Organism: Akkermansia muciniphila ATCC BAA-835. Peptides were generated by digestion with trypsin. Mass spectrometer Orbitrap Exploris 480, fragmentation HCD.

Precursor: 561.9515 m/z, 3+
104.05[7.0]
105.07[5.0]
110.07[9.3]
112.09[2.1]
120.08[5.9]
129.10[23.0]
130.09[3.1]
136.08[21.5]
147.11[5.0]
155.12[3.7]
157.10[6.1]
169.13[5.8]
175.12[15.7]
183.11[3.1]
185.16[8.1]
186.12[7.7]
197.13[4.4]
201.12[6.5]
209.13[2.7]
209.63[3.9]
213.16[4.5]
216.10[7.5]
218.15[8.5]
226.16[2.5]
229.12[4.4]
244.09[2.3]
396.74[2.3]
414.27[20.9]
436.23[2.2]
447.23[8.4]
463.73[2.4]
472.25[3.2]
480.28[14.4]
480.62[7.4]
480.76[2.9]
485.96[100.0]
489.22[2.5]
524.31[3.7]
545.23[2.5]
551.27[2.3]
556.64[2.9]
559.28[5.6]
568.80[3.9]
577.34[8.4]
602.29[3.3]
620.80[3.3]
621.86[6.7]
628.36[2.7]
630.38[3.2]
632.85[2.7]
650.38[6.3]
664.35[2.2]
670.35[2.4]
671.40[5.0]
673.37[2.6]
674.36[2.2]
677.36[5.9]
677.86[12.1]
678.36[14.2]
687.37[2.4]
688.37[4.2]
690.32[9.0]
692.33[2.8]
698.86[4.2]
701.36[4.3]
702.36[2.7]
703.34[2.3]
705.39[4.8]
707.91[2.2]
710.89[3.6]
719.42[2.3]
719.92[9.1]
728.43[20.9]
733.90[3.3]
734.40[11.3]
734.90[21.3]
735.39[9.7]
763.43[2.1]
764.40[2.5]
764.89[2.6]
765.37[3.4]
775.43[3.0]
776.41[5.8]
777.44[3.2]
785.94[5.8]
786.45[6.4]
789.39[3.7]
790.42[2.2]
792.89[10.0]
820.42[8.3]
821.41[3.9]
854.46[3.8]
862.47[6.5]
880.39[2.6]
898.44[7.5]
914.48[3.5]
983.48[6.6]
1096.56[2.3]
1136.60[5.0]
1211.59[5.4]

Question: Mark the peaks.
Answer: 147.11 y1, 218.15 y2, 414.27 y4, 577.34 y5, 705.39 y6, 820.42 y7, 983.48 y8, 1096.56 y9, 1211.59 y10, 670.35 y11(2+), 698.86 y12(2+), 792.89 y14(2+), 157.10 b2, 701.36 b7, 130.09 y1-NH3, 201.12 y2-NH3, 688.37 y6-NH3, 129.10 a2, 673.37 a7, 104.05 Imm-M, 136.08 Imm-Y

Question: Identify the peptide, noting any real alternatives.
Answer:
- VGMGKDLYDQYPVAK | 99%
Looks chimeric with: VIVHGKKDLIGVMGVKPIHVMSPAER (5+), giving 175.12 y1, 213.16 b2, 472.25 y4, 559.28 y5, 690.32 y6, 789.39 y7